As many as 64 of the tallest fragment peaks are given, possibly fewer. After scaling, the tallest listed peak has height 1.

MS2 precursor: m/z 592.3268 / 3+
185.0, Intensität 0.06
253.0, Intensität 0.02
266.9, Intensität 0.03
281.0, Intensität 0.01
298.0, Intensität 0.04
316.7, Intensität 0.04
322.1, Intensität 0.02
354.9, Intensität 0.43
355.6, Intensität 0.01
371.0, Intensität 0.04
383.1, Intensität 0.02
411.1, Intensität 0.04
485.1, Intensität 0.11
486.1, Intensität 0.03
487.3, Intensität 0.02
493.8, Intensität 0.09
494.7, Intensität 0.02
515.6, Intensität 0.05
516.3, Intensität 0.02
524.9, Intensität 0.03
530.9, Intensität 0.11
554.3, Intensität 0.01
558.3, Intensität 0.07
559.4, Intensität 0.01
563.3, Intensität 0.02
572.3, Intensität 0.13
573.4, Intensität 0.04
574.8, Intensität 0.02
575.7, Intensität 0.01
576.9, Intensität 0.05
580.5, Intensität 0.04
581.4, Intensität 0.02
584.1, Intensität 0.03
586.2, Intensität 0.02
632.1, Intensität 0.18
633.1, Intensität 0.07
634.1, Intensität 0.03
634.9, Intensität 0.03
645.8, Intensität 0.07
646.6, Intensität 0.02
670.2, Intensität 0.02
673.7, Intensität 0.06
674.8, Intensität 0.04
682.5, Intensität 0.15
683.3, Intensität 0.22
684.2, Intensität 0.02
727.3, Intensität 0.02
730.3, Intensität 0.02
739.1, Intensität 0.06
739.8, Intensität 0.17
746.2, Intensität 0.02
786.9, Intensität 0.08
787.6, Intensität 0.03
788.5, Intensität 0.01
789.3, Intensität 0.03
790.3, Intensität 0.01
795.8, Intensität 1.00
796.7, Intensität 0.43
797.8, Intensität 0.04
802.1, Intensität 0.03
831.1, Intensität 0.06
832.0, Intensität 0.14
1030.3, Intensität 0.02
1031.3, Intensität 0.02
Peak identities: y3 +YFR (485.1), y4 +F (632.1), y4^2 (316.7), y8^2 (493.8), y12^2 (683.3), y13^2 +L (739.8), y14^2 +L (795.8), y14^3 (530.9), b2 +LA (185.0), b3 +L (298.0), b4 +L (411.1), b8 (789.3), b11^2 +PSG (515.6), b12^2 +L (572.3), b13^2 +F (645.8), y3 M+1 (486.1), y4 M+1 (633.1), b8 M+1 (790.3)
Best match: LALLPHGSPSGLFYFR (prob. 0.99)
Precursor mass error: +1.1 ppm | Intensity explained: 51% | Neutral mass: 1773.959 Da | Order not shown by the fragments: L1-A2, P5-S8, P9-G11, Y14-R16

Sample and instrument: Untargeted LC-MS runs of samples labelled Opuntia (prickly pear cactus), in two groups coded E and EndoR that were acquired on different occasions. The digesting enzyme was trypsin. Fragment ions were generated by CID. Fragment tolerance: 0.5 m/z.